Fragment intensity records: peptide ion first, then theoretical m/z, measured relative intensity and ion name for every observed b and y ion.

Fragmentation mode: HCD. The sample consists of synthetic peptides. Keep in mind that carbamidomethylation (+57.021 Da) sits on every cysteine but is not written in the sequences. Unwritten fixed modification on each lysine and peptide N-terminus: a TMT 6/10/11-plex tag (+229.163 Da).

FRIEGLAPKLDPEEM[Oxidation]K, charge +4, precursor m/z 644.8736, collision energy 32
388.237 | 2 (b4^2)
439.728 | 1 (y5^2)
508.808 | 2 (b7^2)
567.015 | 100 (b11^3)
642.380 | 1 (b13^3)
685.394 | 1 (b14^3)
816.458 | 1 (y10^2)
850.019 | 3 (b11^2)
878.449 | 17 (y5)

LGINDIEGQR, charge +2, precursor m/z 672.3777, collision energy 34
175.119 | 61 (y1)
303.178 | 5 (y2)
343.254 | 60 (b1)
360.199 | 100 (y3)
400.276 | 26 (b2)
489.242 | 8 (y4)
513.360 | 19 (b3)
602.326 | 98 (y5)
627.403 | 11 (b4)
717.353 | 6 (y6)
742.430 | 92 (b5)
831.396 | 10 (y7)
855.514 | 16 (b6)
944.480 | 4 (y8)
984.556 | 31 (b7)
1001.501 | 33 (y9)
1041.578 | 8 (b8)
1169.636 | 10 (b9)

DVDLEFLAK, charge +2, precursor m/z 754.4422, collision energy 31
345.197 | 35 (b1)
376.276 | 55 (y1)
444.266 | 20 (b2)
447.313 | 56 (y2)
559.292 | 100 (b3)
560.397 | 28 (y3)
672.377 | 22 (b4)
707.465 | 36 (y4)
801.419 | 44 (b5)
836.508 | 25 (y5)
948.488 | 32 (b6)
949.592 | 65 (y6)
1061.572 | 36 (b7)
1064.619 | 22 (y7)
1132.609 | 30 (b8)
1163.687 | 18 (y8)

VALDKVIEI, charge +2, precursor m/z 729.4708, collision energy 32
329.239 | 27 (b1)
400.276 | 13 (b2)
493.326 | 19 (b5^2)
513.360 | 7 (b3)
542.860 | 55 (b6^2)
599.402 | 77 (b7^2)
628.387 | 35 (b4)
663.924 | 100 (b8^2)
830.555 | 26 (y5)
945.582 | 7 (y6)
985.645 | 1 (b5)
1058.666 | 6 (y7)
1084.713 | 2 (b6)
1129.703 | 20 (y8)

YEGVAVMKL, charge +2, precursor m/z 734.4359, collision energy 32
393.234 | 57 (b1)
489.360 | 37 (y2)
522.276 | 66 (b2)
579.298 | 28 (b3)
620.400 | 52 (y3)
668.889 | 100 (b8^2)
678.366 | 83 (b4)
719.469 | 35 (y4)
749.403 | 51 (b5)
790.506 | 58 (y5)
848.472 | 46 (b6)
889.574 | 9 (y6)
946.596 | 43 (y7)
979.512 | 17 (b7)
1075.638 | 35 (y8)

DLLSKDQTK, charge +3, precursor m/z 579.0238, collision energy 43
345.197 | 100 (b1)
376.276 | 53 (y1)
458.281 | 54 (b2)
477.323 | 24 (y2)
508.331 | 8 (b5^2)
565.845 | 61 (b6^2)
571.365 | 33 (b3)
582.853 | 15 (y6^2)
605.382 | 46 (y3)
629.874 | 8 (b7^2)
639.395 | 11 (y7^2)
658.397 | 18 (b4)
695.937 | 22 (y8^2)
720.409 | 22 (y4)

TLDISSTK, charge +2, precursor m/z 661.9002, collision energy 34
331.218 | 34 (b1)
376.276 | 21 (y1)
444.302 | 18 (b2)
477.323 | 11 (y2)
559.329 | 100 (b3)
564.355 | 15 (y3)
651.387 | 41 (y4)
672.413 | 22 (b4)
759.445 | 10 (b5)
764.472 | 55 (y5)
846.477 | 5 (b6)
879.498 | 19 (y6)
947.525 | 4 (b7)
992.583 | 17 (y7)